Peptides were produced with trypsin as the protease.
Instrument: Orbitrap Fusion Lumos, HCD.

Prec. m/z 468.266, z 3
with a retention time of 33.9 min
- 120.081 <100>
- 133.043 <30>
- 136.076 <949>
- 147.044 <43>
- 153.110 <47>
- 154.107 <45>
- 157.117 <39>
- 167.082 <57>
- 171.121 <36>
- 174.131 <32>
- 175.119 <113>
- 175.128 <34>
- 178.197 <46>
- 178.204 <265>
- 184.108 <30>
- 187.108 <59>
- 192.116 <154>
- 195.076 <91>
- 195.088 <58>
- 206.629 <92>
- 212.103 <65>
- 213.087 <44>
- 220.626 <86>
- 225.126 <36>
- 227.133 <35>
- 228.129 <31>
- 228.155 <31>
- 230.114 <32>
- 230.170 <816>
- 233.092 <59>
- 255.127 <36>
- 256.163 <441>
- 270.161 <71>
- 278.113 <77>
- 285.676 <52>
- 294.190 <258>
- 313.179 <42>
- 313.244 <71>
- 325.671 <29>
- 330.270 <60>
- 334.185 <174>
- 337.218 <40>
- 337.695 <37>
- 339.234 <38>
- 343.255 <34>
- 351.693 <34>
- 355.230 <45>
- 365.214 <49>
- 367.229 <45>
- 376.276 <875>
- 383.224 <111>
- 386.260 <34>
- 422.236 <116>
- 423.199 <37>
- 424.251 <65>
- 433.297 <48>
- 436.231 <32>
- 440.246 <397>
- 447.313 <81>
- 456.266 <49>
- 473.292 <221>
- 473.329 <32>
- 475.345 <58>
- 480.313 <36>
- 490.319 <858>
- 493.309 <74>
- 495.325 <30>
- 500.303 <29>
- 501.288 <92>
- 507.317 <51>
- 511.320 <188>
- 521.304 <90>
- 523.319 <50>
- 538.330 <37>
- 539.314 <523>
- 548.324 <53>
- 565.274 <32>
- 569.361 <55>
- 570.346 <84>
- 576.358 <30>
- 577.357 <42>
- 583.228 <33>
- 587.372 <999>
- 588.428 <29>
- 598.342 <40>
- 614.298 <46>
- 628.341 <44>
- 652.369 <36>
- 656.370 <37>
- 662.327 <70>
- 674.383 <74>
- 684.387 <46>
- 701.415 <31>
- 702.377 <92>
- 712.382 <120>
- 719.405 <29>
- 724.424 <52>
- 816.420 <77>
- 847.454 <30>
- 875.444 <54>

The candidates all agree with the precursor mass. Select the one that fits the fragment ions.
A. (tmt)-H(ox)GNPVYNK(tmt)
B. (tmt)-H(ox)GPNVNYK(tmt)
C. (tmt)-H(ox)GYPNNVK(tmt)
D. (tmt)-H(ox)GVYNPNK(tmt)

Option: D; peptide: (tmt)-H(ox)GVYNPNK(tmt).

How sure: 90%
Assignments:
| m/z | ion |
|---|---|
| 136.076 | immonium Y |
| 184.108 | internal NP-28 |
| 192.116 | b1^2+ |
| 212.103 | internal NP |
| 220.626 | b2^2+ |
| 230.170 | tag ion |
| 270.161 | b3^2+ |
| 278.113 | internal YN |
| 285.676 | y3-17^2+ |
| 294.190 | y3^2+ |
| 351.693 | b4^2+ |
| 355.230 | a1 |
| 376.276 | y1 |
| 383.224 | b1 |
| 422.236 | b2-18 |
| 440.246 | b2 |
| 473.292 | y2-17 |
| 490.319 | y2 |
| 511.320 | a3 |
| 521.304 | b3-18 |
| 539.314 | b3 |
| 569.361 | y3-18 |
| 570.346 | y3-17 |
| 587.372 | y3 |
| 674.383 | a4 |
| 684.387 | y4-17 |
| 701.415 | y4 |
| 702.377 | b4 |
| 816.420 | b5 |
| 847.454 | y5-17 |